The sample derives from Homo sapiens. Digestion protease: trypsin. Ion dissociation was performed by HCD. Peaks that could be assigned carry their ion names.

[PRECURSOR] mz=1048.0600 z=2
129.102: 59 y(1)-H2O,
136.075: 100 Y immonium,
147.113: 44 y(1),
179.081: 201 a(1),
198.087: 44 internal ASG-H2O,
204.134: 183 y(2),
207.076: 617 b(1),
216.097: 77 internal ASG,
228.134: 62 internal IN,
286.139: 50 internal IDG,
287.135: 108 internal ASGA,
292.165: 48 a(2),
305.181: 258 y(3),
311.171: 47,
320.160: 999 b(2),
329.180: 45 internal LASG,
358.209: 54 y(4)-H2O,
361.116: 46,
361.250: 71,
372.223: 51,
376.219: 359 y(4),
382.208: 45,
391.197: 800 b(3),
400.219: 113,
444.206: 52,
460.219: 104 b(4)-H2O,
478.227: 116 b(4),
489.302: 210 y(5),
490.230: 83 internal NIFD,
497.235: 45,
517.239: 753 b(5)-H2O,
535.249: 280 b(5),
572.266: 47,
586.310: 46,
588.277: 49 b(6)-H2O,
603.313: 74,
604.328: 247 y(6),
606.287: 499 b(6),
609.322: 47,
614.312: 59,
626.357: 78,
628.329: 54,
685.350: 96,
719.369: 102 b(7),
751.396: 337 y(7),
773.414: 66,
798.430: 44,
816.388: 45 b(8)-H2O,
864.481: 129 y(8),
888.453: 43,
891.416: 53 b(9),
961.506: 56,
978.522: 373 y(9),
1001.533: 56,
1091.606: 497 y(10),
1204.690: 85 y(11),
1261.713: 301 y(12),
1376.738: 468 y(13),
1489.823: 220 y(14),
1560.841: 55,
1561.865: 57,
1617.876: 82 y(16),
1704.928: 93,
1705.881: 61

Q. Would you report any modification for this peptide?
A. Yes, it carries carbamylation on the N-terminus.

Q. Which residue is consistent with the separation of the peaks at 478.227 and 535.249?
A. Subtraction gives 57.022, which matches the residue mass of glycine (G) (57.021).

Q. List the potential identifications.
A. [+43.0058]-YLASGAIDGIINIFDIATGK [0.90]

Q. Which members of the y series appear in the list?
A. y1, y2, y3, y4, y5, y6, y7, y8, y9, y10, y11, y12, y13, y14 and y16.

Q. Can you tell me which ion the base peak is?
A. The signal at m/z 320.160 corresponds to b(2), namely the first 2 residues (YL), charge 1+.